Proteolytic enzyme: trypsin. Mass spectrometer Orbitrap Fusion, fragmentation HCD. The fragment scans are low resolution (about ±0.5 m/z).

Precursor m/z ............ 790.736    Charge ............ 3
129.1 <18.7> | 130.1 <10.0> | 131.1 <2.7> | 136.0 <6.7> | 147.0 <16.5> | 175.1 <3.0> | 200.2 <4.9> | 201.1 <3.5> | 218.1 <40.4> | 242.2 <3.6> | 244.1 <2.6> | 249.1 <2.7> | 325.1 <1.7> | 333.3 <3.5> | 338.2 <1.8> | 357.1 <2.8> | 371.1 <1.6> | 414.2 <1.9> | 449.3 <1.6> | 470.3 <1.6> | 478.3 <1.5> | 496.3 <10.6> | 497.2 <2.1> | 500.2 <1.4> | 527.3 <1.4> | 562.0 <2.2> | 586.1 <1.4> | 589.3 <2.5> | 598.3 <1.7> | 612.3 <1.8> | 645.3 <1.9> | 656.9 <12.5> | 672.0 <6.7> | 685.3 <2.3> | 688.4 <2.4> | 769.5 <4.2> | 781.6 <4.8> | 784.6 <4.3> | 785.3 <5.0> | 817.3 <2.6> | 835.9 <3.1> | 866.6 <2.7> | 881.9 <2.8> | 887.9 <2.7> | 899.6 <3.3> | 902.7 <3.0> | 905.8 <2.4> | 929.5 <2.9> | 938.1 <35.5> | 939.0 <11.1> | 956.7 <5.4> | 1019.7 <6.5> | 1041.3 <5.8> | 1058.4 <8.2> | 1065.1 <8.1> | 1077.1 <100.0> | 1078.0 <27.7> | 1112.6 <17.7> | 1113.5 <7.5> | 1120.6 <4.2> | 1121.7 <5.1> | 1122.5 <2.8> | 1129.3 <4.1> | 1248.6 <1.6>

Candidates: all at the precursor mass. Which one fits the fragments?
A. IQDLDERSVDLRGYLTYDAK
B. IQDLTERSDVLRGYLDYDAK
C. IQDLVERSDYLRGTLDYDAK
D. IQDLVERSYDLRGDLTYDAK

The answer is B. How many b and y ions does each candidate match? 16 for A, 18 for B, 14 for C and 15 for D.

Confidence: 99%
Fragment matches: 129.1 (y1-H2O); 136.0 (imm Y); 147.0 (y1); 200.2 (y2-H2O); 218.1 (y2); 242.2 (b2); 333.3 (y3); 357.1 (b3); 470.3 (b4); 496.3 (y4); 497.2 (y4 iso1); 656.9 (y11++); 835.9 (y14++); 938.1 (b16++); 1019.7 (b17++); 1058.4 (b9); 1065.1 (y18++); 1077.1 (b18++); 1112.6 (b19++)